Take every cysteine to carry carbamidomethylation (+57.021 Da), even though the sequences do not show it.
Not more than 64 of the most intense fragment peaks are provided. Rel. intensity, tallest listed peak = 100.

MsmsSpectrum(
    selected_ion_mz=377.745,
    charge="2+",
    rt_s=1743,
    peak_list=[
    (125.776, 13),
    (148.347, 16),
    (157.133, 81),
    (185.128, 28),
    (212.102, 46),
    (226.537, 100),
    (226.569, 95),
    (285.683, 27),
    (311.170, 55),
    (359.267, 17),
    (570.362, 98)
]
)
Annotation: -
Proposed peptides: no confident match
Precursor neutral mass: 753.475 Da

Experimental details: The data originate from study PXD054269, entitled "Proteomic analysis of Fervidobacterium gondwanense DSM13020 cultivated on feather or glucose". The material is from Fervidobacterium gondwanense DSM 13020. The study asks which enzymes thermophilic Fervidobacterium strains use to degrade feather keratin, comparing cells grown on chicken feather or glucose as sole carbon source. This dataset covers the non-keratinolytic strain F. gondwanense DSM 13020, used as a negative control, with both cellular proteome and exoproteome analysed by label-free shotgun proteomics. Experimental condition: strain: DSM 13020; genome: CP126501. Proteolysis: trypsin. The instrument in this experiment was Orbitrap Exploris 480.